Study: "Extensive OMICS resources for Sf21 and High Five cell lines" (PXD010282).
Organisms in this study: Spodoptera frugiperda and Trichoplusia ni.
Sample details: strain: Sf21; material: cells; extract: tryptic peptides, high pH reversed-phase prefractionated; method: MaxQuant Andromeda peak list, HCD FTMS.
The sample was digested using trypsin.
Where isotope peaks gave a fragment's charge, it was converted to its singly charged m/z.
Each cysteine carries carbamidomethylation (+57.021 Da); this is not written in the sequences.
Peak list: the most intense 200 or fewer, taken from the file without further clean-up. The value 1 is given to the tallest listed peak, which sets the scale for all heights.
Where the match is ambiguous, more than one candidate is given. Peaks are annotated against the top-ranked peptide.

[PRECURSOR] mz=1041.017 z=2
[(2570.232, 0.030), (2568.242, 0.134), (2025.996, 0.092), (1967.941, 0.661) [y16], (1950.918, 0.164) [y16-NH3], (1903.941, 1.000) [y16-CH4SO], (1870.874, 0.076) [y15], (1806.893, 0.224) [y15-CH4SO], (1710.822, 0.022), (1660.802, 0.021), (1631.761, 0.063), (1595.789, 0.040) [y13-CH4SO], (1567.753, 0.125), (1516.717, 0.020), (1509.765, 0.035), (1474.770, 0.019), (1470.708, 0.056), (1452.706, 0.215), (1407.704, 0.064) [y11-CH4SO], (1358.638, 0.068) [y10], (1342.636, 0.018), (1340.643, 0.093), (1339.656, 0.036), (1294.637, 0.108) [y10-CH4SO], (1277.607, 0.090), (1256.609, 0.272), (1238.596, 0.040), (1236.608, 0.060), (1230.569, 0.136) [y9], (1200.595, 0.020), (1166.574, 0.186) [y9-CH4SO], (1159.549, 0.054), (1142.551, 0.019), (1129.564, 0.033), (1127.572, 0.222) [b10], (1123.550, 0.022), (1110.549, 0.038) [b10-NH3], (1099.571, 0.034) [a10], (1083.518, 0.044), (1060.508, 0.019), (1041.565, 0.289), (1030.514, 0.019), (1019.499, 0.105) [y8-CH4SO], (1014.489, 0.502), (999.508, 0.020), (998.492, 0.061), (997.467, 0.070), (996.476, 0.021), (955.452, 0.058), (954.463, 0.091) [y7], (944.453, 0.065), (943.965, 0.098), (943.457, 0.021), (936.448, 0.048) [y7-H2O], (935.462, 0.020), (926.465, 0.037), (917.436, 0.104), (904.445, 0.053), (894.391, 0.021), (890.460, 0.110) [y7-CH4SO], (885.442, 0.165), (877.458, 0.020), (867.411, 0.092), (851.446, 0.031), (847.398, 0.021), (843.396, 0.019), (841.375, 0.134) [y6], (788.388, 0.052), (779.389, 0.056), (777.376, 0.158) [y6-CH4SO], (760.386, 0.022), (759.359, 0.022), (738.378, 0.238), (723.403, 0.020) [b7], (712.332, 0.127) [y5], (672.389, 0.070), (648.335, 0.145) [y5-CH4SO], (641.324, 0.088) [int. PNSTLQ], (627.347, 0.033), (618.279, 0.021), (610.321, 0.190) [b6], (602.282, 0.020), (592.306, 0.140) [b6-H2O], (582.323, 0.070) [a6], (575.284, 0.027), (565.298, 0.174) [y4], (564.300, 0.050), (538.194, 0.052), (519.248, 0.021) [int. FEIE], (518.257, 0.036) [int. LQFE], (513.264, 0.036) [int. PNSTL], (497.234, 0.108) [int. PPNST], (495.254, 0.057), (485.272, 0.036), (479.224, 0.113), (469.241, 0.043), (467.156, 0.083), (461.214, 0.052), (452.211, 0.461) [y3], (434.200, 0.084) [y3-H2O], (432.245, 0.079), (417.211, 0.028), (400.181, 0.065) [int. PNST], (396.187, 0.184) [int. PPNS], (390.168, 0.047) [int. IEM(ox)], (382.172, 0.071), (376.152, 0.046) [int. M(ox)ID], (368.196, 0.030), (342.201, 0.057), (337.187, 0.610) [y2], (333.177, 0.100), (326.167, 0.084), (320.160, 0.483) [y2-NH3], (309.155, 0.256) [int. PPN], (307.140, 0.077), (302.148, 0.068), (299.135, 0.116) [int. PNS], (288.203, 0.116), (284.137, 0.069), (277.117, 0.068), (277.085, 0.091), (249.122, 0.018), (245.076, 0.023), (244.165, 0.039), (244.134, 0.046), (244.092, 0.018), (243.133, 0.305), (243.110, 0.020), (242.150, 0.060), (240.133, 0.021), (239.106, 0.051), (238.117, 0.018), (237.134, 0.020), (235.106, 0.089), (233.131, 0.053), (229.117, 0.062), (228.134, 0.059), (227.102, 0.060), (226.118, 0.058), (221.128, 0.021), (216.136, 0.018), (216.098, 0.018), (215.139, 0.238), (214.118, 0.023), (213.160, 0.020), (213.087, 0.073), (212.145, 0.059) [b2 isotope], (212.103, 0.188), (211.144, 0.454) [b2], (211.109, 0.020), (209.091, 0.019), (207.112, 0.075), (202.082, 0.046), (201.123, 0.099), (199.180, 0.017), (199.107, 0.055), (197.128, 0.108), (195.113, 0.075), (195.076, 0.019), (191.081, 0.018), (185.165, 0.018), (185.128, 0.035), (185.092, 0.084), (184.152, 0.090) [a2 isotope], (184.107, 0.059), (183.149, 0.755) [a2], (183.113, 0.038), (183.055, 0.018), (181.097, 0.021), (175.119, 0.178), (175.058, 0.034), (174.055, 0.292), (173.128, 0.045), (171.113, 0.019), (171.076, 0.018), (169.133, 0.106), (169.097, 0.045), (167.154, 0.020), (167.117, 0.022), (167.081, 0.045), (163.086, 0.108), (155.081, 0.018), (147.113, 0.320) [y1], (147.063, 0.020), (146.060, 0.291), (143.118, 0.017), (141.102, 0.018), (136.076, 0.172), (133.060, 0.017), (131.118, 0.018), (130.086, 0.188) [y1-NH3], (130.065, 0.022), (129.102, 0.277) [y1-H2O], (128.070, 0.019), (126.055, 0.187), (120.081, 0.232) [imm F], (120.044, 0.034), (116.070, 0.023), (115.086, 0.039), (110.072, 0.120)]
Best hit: IPPNSTLQFEIEM(ox)IDW(kyn)K
Confidence: highly likely
Chemical formula: C94H145N21O30S; Calculated monoisotopic mass: 2080.0187 Da; Share of listed intensity explained: 49%; Protein's organism: Spodoptera frugiperda